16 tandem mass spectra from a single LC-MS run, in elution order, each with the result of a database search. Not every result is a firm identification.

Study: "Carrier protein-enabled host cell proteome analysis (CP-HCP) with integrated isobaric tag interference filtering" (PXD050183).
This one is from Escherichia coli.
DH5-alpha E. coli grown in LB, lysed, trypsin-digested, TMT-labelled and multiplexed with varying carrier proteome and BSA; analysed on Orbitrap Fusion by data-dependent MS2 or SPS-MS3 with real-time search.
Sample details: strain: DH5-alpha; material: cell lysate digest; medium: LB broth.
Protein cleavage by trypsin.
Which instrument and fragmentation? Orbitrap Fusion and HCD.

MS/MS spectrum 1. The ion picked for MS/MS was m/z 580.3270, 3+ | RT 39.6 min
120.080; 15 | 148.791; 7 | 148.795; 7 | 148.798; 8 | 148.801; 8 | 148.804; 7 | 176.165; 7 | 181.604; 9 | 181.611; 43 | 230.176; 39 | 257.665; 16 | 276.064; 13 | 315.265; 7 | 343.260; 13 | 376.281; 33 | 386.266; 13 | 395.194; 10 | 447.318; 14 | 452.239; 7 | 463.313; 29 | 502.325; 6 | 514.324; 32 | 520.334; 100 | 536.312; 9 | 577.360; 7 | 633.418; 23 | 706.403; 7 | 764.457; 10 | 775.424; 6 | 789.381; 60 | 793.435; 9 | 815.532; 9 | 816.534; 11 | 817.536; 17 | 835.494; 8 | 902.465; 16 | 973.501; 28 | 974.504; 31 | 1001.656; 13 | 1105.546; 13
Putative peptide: [+229.1629]-GVQC[+57.0215]DLAMIGSK[+229.1629] as its M+2 isotope
Estimated probability: 0.99
Not ruled out: -
Chemical formula: C68[13C]8H131N17[15N]2O22S2 | Matched intensity: 56% | Protein's organism: Escherichia coli | Observed mass: 1737.959 Da (M+2 peak) | Order not shown by the fragments: G1-V2, C4-D5
Peak labels: int C[+57.0215]D = 276.064, y1 = 376.281, b2 = 386.266, y2 = 463.313, y3-H2O = 502.325, b3 = 514.324, y3 = 520.334, y4 = 633.418, y5 = 764.457, b5 = 789.381, y6 = 835.494, b6 = 902.465, b7 = 973.501, b7 13C = 974.504

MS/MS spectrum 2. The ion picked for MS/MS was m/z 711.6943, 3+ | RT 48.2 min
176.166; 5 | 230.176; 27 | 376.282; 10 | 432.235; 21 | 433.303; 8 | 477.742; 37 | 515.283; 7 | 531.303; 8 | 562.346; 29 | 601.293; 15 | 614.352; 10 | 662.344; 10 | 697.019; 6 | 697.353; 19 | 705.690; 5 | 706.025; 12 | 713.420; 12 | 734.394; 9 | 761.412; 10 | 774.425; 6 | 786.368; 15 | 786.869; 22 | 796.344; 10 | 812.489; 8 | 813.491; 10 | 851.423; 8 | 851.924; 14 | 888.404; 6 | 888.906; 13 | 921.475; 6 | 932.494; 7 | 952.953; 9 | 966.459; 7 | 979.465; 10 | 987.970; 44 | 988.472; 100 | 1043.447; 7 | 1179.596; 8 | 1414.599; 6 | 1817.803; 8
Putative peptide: [+229.1629]-SDVMVVGFDGTPDGEK[+229.1629] + a sodium ion in place of a proton (+21.982 Da) (site open)
Estimated probability: 0.90
Not ruled out: -
Protein's organism: Escherichia coli | Observed mass: 2132.061 Da
Peak labels: y1 = 376.282, b2 = 432.235, b3 = 531.303, y3 = 562.346, b4 = 662.344, prec-H2O+++ = 705.690, prec-NH3+++ = 706.025, b5 = 761.412, y5 = 774.425, y14++ = 851.423, y14++ 13C = 851.924, y7 = 932.494

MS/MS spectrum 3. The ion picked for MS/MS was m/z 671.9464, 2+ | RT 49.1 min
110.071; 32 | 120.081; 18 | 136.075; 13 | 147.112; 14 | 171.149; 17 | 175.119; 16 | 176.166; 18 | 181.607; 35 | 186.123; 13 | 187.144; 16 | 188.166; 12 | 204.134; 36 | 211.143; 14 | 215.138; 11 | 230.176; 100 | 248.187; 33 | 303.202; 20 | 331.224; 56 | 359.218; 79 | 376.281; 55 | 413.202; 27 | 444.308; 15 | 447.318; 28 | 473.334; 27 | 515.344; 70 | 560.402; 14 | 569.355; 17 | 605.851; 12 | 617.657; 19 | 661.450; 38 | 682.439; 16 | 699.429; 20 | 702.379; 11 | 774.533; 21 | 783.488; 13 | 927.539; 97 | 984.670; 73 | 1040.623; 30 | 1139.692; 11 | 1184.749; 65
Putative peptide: [+229.1629]-EPLITLAK[+229.1629]
Estimated probability: 0.99
Not ruled out: -
Chemical formula: C57[13C]8H113N11[15N]2O16 | Mass error: +10.8 ppm | Matched intensity: 34% | Protein's organism: Escherichia coli | Observed mass: 1341.878 Da | Order not shown by the fragments: none
Peak labels: y4++ = 331.224, b1 = 359.218, y1 = 376.281, y6++ = 444.308, y2 = 447.318, y3 = 560.402, b3 = 569.355, y4 = 661.450, b4 = 682.439, y5 = 774.533, b5 = 783.488, y7 = 984.670

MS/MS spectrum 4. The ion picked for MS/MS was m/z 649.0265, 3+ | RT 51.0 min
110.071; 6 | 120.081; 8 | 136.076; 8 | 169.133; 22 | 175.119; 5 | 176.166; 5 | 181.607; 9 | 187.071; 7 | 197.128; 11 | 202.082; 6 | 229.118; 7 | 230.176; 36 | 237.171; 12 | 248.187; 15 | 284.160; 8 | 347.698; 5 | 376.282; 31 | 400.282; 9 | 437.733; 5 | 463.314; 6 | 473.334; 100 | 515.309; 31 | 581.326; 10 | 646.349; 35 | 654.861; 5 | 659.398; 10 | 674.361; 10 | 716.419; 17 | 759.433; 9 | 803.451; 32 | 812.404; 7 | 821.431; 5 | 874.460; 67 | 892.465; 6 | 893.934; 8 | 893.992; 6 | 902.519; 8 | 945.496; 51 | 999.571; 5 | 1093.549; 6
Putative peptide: [+229.1629]-GIDMLDAPVSGGEPK[+229.1629] as its M+1 isotope
Estimated probability: 0.99
Not ruled out: -
Chemical formula: C79[13C]8H144N18[15N]2O27S | Matched intensity: 74% | Protein's organism: Escherichia coli | Observed mass: 1944.058 Da (M+1 peak) | Order not shown by the fragments: G1-I2, G12-E13
Peak labels: int PV-CO = 169.133, int DA = 187.071, int PV = 197.128, int SGG = 202.082, int ID = 229.118, y2++ = 237.171, int PVS = 284.160, y1 = 376.282, b2 = 400.282, y2 = 473.334, b3 = 515.309, b4 = 646.349, y4 = 659.398, y5 = 716.419, b5 = 759.433, y6 = 803.451, b6 = 874.460, y7 = 902.519, b7 = 945.496, y8 = 999.571

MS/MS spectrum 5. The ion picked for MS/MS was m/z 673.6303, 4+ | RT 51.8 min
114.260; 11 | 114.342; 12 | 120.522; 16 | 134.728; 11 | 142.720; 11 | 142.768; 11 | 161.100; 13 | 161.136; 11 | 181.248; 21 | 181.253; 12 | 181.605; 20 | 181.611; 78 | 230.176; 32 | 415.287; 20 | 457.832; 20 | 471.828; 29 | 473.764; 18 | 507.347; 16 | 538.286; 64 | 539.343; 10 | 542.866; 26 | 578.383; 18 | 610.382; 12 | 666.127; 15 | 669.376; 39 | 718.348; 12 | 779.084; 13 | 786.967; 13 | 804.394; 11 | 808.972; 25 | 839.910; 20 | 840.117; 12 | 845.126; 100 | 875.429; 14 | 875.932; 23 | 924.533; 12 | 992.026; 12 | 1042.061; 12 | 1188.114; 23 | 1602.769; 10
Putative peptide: [+229.1629]-LK[+229.1629]ELAAATSSADEGASVAYK[+229.1629] with a sodium ion in place of a proton (+21.982 Da); the site is not settled
Estimated probability: 0.90
Not ruled out: -
Protein's organism: Escherichia coli | Observed mass: 2690.492 Da
Peak labels: b3++ = 415.287, b4++ = 471.828, b5++ = 507.347, y8++ = 538.286, y2 = 539.343, b6++ = 542.866, b7++ = 578.383, y3 = 610.382, prec-NH3++++ = 669.376, y12++ = 718.348, y14++ = 804.394, b12++ = 808.972, y15++ = 839.910, y16++ = 875.429, y16++ 13C = 875.932, y7 = 924.533, b16++ = 992.026

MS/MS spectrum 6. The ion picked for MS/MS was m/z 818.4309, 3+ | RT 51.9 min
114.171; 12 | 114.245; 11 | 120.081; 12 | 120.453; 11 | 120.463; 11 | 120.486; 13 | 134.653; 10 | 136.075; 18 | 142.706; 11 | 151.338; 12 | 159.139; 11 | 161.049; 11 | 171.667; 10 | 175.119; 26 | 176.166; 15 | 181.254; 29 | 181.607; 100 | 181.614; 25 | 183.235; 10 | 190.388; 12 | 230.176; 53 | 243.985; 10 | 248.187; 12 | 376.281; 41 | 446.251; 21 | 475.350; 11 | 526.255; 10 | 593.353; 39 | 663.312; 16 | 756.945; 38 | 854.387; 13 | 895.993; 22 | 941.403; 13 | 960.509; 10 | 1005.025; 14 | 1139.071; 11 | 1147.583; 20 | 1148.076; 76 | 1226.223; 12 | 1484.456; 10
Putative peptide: [+229.1629]-SEPIK[+229.1629]GDVLN[+0.9840]YDEVMER
Estimated probability: 0.75
Not ruled out: -
Observed mass: 2452.271 Da
Peak labels: Y immonium = 136.075, y1 = 175.119, b2 = 446.251, b7++ = 593.353, y5 = 663.312, b10++ = 756.945, b12++ = 895.993, y7 = 941.403, b13++ = 960.509

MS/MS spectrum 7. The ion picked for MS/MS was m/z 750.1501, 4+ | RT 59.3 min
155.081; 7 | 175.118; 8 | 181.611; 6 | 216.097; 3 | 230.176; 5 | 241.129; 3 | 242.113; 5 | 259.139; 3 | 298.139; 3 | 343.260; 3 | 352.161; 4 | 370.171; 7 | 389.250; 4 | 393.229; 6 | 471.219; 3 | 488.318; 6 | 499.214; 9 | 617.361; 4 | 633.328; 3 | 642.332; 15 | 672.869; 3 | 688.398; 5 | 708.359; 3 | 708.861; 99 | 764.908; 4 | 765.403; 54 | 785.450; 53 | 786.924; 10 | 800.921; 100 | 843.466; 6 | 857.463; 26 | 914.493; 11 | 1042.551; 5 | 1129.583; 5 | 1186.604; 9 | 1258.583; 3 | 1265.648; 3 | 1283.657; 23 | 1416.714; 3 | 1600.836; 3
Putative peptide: [+229.1629]-LGNTRPC[+57.0215]TTADLALPGSQEPAEVTLR as its M+1 isotope
Estimated probability: 0.99
Not ruled out: -
Chemical formula: C124[13C]4H215N36[15N]O43S | Matched intensity: 89% | Protein's organism: Escherichia coli | Observed mass: 2996.571 Da (M+1 peak) | Order not shown by the fragments: L1-D11, G16-S17, T24-L25
Peak labels: int PG = 155.081, y1 = 175.118, int NT = 216.097, int PGS = 242.113, int EPA = 298.139, int PGSQ = 370.171, y3 = 389.250, y7++ = 393.229, y4 = 488.318, int PGSQE = 499.214, y5 = 617.361, y12-H2O++ = 633.328, y12++ = 642.332, y6 = 688.398, b11++ = 708.861, b12++ = 765.403, y7 = 785.450, b13++ = 800.921, b14++ = 857.463, y8 = 914.493, y9 = 1042.551, y11 = 1186.604, y12-H2O = 1265.648, y12 = 1283.657, b11 = 1416.714, b13 = 1600.836

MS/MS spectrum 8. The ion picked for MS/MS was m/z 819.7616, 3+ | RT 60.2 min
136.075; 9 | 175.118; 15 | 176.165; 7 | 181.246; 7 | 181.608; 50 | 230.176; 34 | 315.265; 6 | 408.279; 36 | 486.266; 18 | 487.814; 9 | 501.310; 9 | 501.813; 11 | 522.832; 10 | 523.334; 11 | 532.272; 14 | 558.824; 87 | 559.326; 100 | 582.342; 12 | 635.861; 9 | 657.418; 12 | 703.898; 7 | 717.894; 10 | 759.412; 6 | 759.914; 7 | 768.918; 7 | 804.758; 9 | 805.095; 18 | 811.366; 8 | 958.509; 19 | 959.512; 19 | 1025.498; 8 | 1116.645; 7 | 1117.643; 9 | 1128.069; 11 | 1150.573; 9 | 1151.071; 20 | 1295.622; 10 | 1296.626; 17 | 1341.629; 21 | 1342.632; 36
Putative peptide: [+229.1629]-LK[+229.1629]DGEDPGYTLYDLS[+27.9949]ER
Estimated probability: 0.35
Not ruled out: -
Observed mass: 2456.263 Da
Peak labels: Y immonium = 136.075, y1 = 175.118, a1 = 315.265, b3++ = 408.279, b5++ = 501.310, b5++ 13C = 501.813, y4 = 532.272, b6++ = 558.824, b6++ 13C = 559.326, b8++ = 635.861, b10-NH3++ = 759.412, b10-NH3++ 13C = 759.914, b6 = 1116.645, b6 13C = 1117.643, y11 = 1341.629

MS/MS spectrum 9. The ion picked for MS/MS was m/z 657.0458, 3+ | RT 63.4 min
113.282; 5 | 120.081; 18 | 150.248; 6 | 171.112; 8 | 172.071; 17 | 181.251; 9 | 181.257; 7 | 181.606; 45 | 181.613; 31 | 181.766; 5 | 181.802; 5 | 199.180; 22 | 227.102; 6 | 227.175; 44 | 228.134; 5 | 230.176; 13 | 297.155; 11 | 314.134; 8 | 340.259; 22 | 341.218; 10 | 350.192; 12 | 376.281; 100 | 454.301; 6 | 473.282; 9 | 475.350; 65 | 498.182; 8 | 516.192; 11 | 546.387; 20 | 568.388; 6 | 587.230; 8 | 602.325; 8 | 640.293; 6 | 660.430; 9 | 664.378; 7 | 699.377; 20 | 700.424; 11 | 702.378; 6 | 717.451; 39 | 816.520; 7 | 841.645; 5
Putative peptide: ILLINPTDSDAVGNAVK[+229.1629]
Estimated probability: 0.99
Not ruled out: -
Chemical formula: C84[13C]4H150N21[15N]O28 | Mass error: +3.1 ppm | Matched intensity: 56% | Protein's organism: Escherichia coli | Observed mass: 1968.116 Da | Order not shown by the fragments: I4-A11
Peak labels: int AV = 171.112, int GN = 172.071, a2 = 199.180, b2 = 227.175, int IN = 228.134, b3 = 340.259, y1 = 376.281, y2 = 475.350, y3 = 546.387, y4 = 660.430, y5-NH3 = 700.424, y5 = 717.451, y6 = 816.520

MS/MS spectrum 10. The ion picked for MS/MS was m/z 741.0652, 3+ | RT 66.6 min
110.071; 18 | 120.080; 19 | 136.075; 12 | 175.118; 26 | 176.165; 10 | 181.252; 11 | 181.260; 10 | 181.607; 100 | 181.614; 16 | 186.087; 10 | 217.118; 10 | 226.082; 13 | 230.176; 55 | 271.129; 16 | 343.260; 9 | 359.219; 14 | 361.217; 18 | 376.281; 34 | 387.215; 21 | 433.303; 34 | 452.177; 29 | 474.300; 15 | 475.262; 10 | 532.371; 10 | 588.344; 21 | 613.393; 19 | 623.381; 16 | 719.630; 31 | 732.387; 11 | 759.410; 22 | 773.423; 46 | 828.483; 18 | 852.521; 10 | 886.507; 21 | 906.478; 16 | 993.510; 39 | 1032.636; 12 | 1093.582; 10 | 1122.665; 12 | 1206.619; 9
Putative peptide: [+229.1629]-MLNQGLQNVSFGQVNSVR as its M+1 isotope
Estimated probability: 0.85
Not ruled out: [+229.1629]-MLNQGLQ[+0.9840]NVSFGQVNSVR [0.15]
The extra dalton could be deamidation or an isotope peak.
Chemical formula: C92[13C]4H159N28[15N]O29S | Matched intensity: 29% | Protein's organism: Escherichia coli | Observed mass: 2220.174 Da (M+1 peak) | Order not shown by the fragments: M1-L2, Q4-G5, N8-V9, G12-V14, N15-V17
Peak labels for the first candidate: F immonium = 120.080, y1 = 175.118, b2 = 474.300, y4 = 475.262, b3 = 588.344, y7 = 759.410, b5 = 773.423, b6 = 886.507, y8 = 906.478, y9 = 993.510, y11 = 1206.619

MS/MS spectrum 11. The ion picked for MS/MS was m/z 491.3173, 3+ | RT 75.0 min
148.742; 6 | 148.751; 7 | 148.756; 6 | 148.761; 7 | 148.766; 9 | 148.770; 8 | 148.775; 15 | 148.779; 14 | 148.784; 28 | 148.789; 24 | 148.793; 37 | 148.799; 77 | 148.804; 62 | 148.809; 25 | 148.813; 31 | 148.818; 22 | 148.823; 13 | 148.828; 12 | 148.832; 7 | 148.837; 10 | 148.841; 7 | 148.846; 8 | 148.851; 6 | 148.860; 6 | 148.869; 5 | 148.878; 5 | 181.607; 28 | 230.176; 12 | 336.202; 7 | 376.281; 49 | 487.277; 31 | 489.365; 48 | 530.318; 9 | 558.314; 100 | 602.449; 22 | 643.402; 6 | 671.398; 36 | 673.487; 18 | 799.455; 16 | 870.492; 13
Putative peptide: [+229.1629]-GAEAIQALLK[+229.1629]
Estimated probability: 0.99
Not ruled out: -
Chemical formula: C61[13C]8H120N14[15N]2O18 | Mass error: +8.5 ppm | Matched intensity: 41% | Protein's organism: Escherichia coli | Observed mass: 1470.930 Da | Order not shown by the fragments: G1-E3
Peak labels: y1 = 376.281, b3 = 487.277, y2 = 489.365, a4 = 530.318, b4 = 558.314, y3 = 602.449, a5 = 643.402, b5 = 671.398, y4 = 673.487, b6 = 799.455, b7 = 870.492

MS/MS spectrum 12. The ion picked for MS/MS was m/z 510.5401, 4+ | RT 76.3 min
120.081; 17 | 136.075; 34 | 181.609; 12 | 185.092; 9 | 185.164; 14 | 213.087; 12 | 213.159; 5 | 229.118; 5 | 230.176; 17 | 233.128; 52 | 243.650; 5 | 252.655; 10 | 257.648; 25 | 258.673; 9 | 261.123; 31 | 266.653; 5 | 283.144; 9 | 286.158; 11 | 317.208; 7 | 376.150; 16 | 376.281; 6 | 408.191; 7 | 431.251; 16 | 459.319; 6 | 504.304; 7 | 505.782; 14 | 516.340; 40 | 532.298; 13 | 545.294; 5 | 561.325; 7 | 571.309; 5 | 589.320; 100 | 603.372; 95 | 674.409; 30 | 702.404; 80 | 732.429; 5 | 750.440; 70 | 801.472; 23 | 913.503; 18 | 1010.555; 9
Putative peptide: [+229.1629]-SNTGLVIDPYFSGT[-18.0106]K[+229.1629]
Estimated probability: 0.90
Not ruled out: -
Chemical formula: C88[13C]8H149N19[15N]2O27 | Mass error: +8.4 ppm | Matched intensity: 71% | Protein's organism: Escherichia coli | Observed mass: 2038.131 Da | Order not shown by the fragments: I7-D8
Peak labels: F immonium = 120.081, Y immonium = 136.075, y3++ = 258.673, b1 = 317.208, y1 = 376.281, b2 = 431.251, y2 = 459.319, a3 = 504.304, y7++ = 505.782, y3 = 516.340, b3 = 532.298, a4 = 561.325, b4-H2O = 571.309, b4 = 589.320, y4 = 603.372, a5 = 674.409, b5 = 702.404, y5-H2O = 732.429, y5 = 750.440, b6 = 801.472, y6 = 913.503, y7 = 1010.555

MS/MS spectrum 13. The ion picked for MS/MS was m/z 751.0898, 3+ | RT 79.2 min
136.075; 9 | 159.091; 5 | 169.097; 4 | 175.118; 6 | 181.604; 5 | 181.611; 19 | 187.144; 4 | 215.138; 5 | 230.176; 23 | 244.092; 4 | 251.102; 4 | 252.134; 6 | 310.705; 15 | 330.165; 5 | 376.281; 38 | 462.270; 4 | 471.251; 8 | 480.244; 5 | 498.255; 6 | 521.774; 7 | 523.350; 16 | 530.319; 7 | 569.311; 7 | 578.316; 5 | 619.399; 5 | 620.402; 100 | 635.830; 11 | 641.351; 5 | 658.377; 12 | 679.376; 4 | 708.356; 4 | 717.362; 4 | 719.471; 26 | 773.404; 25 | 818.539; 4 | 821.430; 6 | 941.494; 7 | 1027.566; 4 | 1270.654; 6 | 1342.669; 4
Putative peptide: DQGK[+229.1629]DPATLDYVVPFK[+229.1629]
Estimated probability: 0.99
Not ruled out: -
Chemical formula: C98[13C]8H165N21[15N]2O30 | Mass error: +7.7 ppm | Matched intensity: 76% | Protein's organism: Escherichia coli | Observed mass: 2250.248 Da | Order not shown by the fragments: D1-Q2, G3-K4, P6-A7
Peak labels: Y immonium = 136.075, int PA = 169.097, int TL-CO = 187.144, int TL = 215.138, b2 = 244.092, y3++ = 310.705, int TLD = 330.165, y1 = 376.281, b7++ = 471.251, b8++ = 521.774, y2 = 523.350, int GK[+229.1629]D = 530.319, b9-H2O++ = 569.311, b9++ = 578.316, y3 = 620.402, b10++ = 635.830, b4-NH3 = 641.351, b4 = 658.377, b11-H2O++ = 708.356, b11++ = 717.362, y4 = 719.471, b5 = 773.404, y5 = 818.539, b7 = 941.494, b10 = 1270.654

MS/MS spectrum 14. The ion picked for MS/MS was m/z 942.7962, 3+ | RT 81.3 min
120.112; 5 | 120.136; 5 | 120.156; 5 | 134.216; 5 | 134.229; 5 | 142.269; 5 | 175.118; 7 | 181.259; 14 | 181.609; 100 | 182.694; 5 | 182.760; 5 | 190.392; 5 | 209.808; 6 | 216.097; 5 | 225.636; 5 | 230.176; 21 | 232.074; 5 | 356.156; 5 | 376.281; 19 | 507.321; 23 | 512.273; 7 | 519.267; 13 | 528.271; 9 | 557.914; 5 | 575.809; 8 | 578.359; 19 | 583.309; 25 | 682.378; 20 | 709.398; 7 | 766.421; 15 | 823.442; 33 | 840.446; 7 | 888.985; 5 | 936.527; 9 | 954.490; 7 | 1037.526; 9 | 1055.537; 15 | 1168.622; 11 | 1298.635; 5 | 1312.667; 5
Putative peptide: [+229.1629]-N[-17.0265]GQAVGTNTIGSSEAC[+57.0215]MLGGMAMK[+229.1629]
Estimated probability: 0.45
Not ruled out: [+229.1629]-NGQ[-17.0265]AVGTNTIGSSEAC[+57.0215]MLGGMAMK[+229.1629] [0.30]
The peaks do not settle the modification site.
Observed mass: 2825.367 Da
Peak labels for the first candidate: int TN = 216.097, int AC[+57.0215] = 232.074, y1 = 376.281, y2 = 507.321, b3 = 512.273, y3 = 578.359, b4 = 583.309, b5 = 682.378, y4 = 709.398, y5 = 766.421, y6 = 823.442, b7 = 840.446, y7 = 936.527, b8 = 954.490, b9-H2O = 1037.526, b9 = 1055.537, b10 = 1168.622, y10 = 1298.635, b12 = 1312.667

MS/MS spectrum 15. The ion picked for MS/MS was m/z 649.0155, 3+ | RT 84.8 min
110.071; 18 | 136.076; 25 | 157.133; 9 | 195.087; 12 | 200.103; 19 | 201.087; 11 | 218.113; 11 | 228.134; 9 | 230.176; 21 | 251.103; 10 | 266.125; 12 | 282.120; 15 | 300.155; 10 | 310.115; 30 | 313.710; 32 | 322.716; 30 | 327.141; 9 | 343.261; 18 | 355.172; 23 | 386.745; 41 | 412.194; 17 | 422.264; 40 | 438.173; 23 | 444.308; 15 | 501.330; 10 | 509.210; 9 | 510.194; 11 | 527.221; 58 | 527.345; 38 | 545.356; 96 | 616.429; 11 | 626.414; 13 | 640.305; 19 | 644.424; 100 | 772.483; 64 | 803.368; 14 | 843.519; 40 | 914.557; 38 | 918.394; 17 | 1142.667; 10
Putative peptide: [+229.1629]-ITTVQAAIDYIN[+0.9840]GHQA
Estimated probability: 0.99
Not ruled out: -
Chemical formula: C83[13C]4H138N21[15N]O28 | Mass error: +4.7 ppm | Matched intensity: 78% | Protein's organism: Escherichia coli | Observed mass: 1944.025 Da | Order not shown by the fragments: Q15-A16
Peak labels: H immonium = 110.071, Y immonium = 136.076, int GH = 195.087, y2-H2O = 200.103, y2-NH3 = 201.087, y2 = 218.113, int VQ = 228.134, int HQ = 266.125, int AID = 300.155, int N[+0.9840]GH = 310.115, b1 = 343.261, y3 = 355.172, y4 = 412.194, int N[+0.9840]GHQ = 438.173, b2 = 444.308, y5-NH3 = 510.194, y5 = 527.221, b3-H2O = 527.345, b3 = 545.356, a4 = 616.429, b4-H2O = 626.414, y6 = 640.305, b4 = 644.424, b5 = 772.483, y7 = 803.368, b6 = 843.519, b7 = 914.557, y8 = 918.394, b9 = 1142.667

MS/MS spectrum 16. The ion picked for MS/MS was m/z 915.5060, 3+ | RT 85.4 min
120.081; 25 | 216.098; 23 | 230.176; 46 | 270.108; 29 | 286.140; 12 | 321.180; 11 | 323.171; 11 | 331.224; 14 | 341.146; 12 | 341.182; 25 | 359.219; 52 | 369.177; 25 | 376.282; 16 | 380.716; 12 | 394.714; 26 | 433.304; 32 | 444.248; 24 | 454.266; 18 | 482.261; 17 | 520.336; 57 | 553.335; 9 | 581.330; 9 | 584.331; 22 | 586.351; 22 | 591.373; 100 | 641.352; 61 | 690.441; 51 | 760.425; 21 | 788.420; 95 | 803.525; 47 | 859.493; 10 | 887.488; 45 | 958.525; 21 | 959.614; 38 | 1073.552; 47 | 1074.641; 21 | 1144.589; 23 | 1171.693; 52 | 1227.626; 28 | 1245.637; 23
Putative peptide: [+229.1629]-EPQGFVADATINTPN[+0.9840]GVLVASGK[+229.1629]
Estimated probability: 0.90
Not ruled out: -
Chemical formula: C116[13C]8H200N28[15N]2O39 | Mass error: +6.0 ppm | Matched intensity: 84% | Protein's organism: Escherichia coli | Observed mass: 2743.496 Da | Order not shown by the fragments: P2-Q3, I11-T13, G16-V17
Peak labels: F immonium = 120.081, int NT = 216.098, int PN[+0.9840]G = 270.108, int VAD = 286.140, a1 = 331.224, b1 = 359.219, int PN[+0.9840]GV = 369.177, y1 = 376.282, y2 = 433.304, int PN[+0.9840]GVL = 482.261, y3 = 520.336, int PN[+0.9840]GVLV = 581.330, b3 = 584.331, y10++ = 586.351, y4 = 591.373, b4 = 641.352, y5 = 690.441, a5 = 760.425, b5 = 788.420, y6 = 803.525, a6 = 859.493, b6 = 887.488, b7 = 958.525, y8 = 959.614, b8 = 1073.552, y9 = 1074.641, b9 = 1144.589, y10 = 1171.693, b10-H2O = 1227.626, b10 = 1245.637